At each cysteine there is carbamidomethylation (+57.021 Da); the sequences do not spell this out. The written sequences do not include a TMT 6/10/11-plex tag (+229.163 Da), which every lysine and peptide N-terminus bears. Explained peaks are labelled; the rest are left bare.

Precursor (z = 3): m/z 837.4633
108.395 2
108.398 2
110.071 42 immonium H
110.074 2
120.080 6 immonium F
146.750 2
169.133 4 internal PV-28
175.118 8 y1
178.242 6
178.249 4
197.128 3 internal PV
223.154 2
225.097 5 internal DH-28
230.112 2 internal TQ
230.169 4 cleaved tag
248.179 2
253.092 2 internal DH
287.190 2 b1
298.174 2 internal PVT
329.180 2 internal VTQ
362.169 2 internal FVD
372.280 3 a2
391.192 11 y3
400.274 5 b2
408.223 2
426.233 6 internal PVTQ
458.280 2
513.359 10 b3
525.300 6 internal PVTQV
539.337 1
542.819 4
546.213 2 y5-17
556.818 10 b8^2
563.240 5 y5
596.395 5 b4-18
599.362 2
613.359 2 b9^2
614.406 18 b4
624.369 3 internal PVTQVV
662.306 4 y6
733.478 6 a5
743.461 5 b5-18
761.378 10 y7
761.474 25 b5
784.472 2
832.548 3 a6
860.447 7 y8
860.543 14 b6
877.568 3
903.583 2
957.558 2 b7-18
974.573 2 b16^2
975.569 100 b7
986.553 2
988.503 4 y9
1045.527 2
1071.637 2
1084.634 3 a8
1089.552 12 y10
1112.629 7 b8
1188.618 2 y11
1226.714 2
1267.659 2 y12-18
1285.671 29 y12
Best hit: GLLTFVDHLPVTQVVVGDTN[Deamidated]R - 0.98
PTMs: deamidation on N20
Theoretical neutral mass: 2509.3743 Da
Precursor mass error: -2.5 ppm
Cleavages seen: 18 of 20
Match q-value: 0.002
Protein's organism: Mus musculus
Neutral mass: 2509.368 Da
Residues whose order the peaks leave open: G17-D18, T19-N20

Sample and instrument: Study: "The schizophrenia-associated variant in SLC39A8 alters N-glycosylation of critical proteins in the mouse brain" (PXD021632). Taxon: Mus musculus. The study asks whether the schizophrenia-associated A391T variant of the manganese transporter SLC39A8 changes protein N-glycosylation in the brain, using homozygous knock-in mice compared with wild type. Cortex N-glycopeptides from several mice were enriched, TMT-labelled, pooled and fractionated by high-pH reversed phase. These runs are fractions of one multiplexed pool. Recorded for this sample: material: cerebral cortex; time: adult; extract: N-glycopeptides (HILIC and multi-lectin enrichment, PNGase F deglycosylated); fraction: 13. Protease for the digest: trypsin. Precursors were fragmented using HCD; instrument: Orbitrap Fusion Lumos.